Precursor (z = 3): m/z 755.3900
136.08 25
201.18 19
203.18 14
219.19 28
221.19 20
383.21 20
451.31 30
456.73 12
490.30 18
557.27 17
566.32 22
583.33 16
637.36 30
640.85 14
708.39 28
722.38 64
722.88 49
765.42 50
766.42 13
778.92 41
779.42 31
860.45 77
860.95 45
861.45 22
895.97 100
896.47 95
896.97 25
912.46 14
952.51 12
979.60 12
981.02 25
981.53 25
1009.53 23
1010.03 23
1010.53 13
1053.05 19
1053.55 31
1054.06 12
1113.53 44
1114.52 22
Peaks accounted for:
451.31 → y1
566.32 → y2
637.36 → y3
708.39 → y4
583.33 → b4^2
778.92 → b7^2
765.42 → b8-H3PO4^2
722.38 → precursor-H3PO4^3
Assignment: [iTRAQ8plex]-NS[Phospho]FK[iTRAQ8plex]MMEAADK[iTRAQ8plex]
Confidence: 0.99
Chemical formula: C74[13C]21H159N23[15N]3O30PS2 | Theoretical neutral mass: 2263.1510 Da | Share of listed intensity explained: 23% | Bond coverage: 5 of 10 | Precursor neutral mass: 2263.148 Da | Residues whose order the peaks leave open: N1-K4, M5-E7

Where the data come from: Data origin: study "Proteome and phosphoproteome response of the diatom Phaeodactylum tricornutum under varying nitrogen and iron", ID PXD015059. Species of origin: Phaeodactylum tricornutum. Sample details: material: cells; fraction: fraction 4. MS used: LTQ Orbitrap Velos. MS2 resolution: low (0.5 m/z tolerance).